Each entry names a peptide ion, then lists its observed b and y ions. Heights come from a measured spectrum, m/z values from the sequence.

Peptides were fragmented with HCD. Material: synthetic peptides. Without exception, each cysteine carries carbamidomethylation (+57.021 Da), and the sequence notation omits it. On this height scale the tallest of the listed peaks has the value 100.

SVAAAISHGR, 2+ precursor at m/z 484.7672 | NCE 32
175.119,100.0% y1
782.427,67.7% y8
187.108,31.9% b2
640.353,31.2% y6
711.390,30.7% y7
456.231,29.6% y4
569.315,29.4% y5
391.717,17.3% y8^2+
258.145,15.5% b3
356.198,12.7% y7^2+
232.140,6.7% y2

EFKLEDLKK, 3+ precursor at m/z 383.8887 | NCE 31
194.650,100.0% y3^2+
275.208,34.5% y2
147.113,29.1% y1
503.319,22.3% y4
388.292,17.1% y3
437.274,11.5% y7^2+
632.361,11.1% y5
252.163,8.9% y4^2+
745.445,6.8% y6
502.277,6.3% b8^2+
373.226,5.5% y6^2+
518.297,2.7% b4
510.808,2.6% y8^2+
316.684,2.4% y5^2+
405.213,2.1% b3

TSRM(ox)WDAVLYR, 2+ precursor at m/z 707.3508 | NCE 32
621.372,100.0% y5
175.119,48.3% y1
793.330,26.4% b6
922.478,17.4% y7
736.399,15.8% y6
345.188,14.2% b3
963.435,11.6% b8
451.266,11.0% y3
1076.519,8.1% b9
338.182,7.4% y2
1069.514,6.3% y8
189.087,6.1% b2
864.367,5.6% b7
550.335,5.3% y4
1239.583,4.3% b10
613.311,3.0% y9^2+
432.687,2.9% b7^2+
492.223,2.5% b4
482.221,2.1% b8^2+
656.827,1.8% y10^2+
678.303,1.6% b5

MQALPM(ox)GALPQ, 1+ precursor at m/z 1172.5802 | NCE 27
729.360,100.0% y7
929.458,77.0% b9
816.374,47.1% b8
331.143,15.7% b3
745.337,13.7% b7
244.129,8.5% y2
444.228,8.2% b4
688.316,6.4% b6
842.444,5.7% y8
357.213,5.3% y3
260.106,3.2% b2
541.280,2.8% b5
1026.511,1.8% b10
913.481,1.5% y9
147.076,0.5% y1

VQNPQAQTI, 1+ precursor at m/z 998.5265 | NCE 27
657.357,100.0% y6
638.326,35.7% b6
766.384,26.2% b7
771.400,25.6% y7
342.177,18.3% b3
867.432,14.0% b8
567.289,12.1% b5
228.134,7.7% b2
560.304,2.7% y5
233.150,2.4% y2
361.208,2.2% y3

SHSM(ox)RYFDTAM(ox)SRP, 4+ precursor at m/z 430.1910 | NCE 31
506.239,100.0% y4
225.098,83.0% b2
520.716,76.5% b8^2+
359.204,75.0% y3
571.240,30.4% b9^2+
116.071,23.6% y1
463.203,20.3% b7^2+
389.669,17.2% b6^2+
272.172,10.9% y2
308.137,9.0% b5^2+
312.130,8.9% b3
577.276,8.4% y5
1040.425,6.6% b8
606.759,6.3% b10^2+
253.623,4.2% y4^2+